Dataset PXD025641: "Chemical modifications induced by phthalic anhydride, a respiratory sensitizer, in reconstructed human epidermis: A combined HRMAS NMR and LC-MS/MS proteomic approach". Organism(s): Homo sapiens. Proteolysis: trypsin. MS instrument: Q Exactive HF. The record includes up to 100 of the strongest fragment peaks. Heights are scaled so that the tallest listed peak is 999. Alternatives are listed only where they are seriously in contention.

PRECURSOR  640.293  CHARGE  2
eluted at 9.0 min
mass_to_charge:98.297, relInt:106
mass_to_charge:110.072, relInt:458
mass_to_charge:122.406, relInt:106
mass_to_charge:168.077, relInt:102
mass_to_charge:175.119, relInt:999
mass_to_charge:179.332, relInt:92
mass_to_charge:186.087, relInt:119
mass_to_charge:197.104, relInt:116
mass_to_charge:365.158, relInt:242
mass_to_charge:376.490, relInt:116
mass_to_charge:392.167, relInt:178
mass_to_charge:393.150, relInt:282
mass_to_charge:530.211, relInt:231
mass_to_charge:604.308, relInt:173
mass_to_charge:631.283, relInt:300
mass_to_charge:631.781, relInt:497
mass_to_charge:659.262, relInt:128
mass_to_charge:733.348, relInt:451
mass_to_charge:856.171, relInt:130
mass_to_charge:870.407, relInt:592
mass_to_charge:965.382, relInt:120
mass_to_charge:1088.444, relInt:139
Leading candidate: QGSHHEQSVDR
Reliability: secure
Mods: none | Theoretical neutral mass: 1278.5701 Da | Intensity explained: 80% | Bond coverage: 5 of 10 | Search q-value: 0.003 | Protein: Filaggrin (FLG, P20930) | Species: Homo sapiens | Neutral mass: 1278.571 Da
Fragment ions:
H immonium 110.072
b2-H2O+ 168.077
y1+ 175.119
b2+ 186.087
b4-H2O+ 392.167
b4-NH3+ 393.150
b5-NH3+ 530.211
y5+ 604.308
precursor-H2O++ 631.283
precursor-NH3++ 631.781
y6+ 733.348
y7+ 870.407
b10-NH3+ 1088.444